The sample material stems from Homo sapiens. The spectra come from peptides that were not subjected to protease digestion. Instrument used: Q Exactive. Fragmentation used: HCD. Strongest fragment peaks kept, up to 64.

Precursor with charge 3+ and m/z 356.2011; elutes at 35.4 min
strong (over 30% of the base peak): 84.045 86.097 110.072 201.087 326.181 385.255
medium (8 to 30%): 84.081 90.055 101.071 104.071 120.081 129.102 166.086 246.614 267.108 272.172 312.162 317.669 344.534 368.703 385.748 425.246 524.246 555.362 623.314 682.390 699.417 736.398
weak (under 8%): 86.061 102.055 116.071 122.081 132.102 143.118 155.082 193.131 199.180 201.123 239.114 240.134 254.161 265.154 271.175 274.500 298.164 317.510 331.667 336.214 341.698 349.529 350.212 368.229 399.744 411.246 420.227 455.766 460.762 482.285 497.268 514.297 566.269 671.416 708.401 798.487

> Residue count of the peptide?
The peptide has 9 residues.

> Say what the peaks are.
84.045 immonium E-H2O, 84.081 immonium K-NH3, 86.097 immonium L/I, 90.055 y1, 101.071 immonium Q, 102.055 immonium E, 110.072 immonium H, 201.087 y2-NH3, 240.134 b2-H2O, 312.162 b5^2, 368.703 b6^2, 425.246 b7^2, 524.246 b4, 623.314 b5, 708.401 a6, 736.398 b6

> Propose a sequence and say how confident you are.
KEEHVIIQA
Match confidence: 99%

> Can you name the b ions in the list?
b4, b5, b6 and b7.